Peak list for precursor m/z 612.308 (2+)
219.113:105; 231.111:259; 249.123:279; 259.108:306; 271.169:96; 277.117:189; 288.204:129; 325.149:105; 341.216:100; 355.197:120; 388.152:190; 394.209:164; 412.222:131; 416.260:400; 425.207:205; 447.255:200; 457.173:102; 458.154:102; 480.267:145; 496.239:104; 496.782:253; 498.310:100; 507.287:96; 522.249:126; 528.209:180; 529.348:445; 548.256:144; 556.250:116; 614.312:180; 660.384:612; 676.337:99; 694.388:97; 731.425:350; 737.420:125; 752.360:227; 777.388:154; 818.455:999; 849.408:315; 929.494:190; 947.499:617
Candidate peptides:
- EFESAMLQLR (prob. 99%)
PTMs: none | Formula: C53H86N14O17S | Theoretical neutral mass: 1222.6016 Da | Explained intensity: 53% | Bond coverage: 7 of 9 | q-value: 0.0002
Ions assigned: a2 (249.123); b2-H2O (259.108); b2 (277.117); y2 (288.204); b3-H2O (388.152); y3 (416.260); y4 (529.348); y5 (660.384); y6 (731.425); y7 (818.455); y8-H2O (929.494); y8 (947.499)

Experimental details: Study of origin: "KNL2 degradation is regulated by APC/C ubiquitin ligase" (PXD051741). Sample organism: Arabidopsis thaliana. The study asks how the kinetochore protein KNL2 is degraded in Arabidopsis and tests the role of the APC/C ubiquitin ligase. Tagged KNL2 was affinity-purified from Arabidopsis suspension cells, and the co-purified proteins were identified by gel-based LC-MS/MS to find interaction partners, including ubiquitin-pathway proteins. Recorded for this sample: extract: IgG bead affinity purification, in-gel tryptic digest. Proteolysis: trypsin. MS/MS acquired on maXis.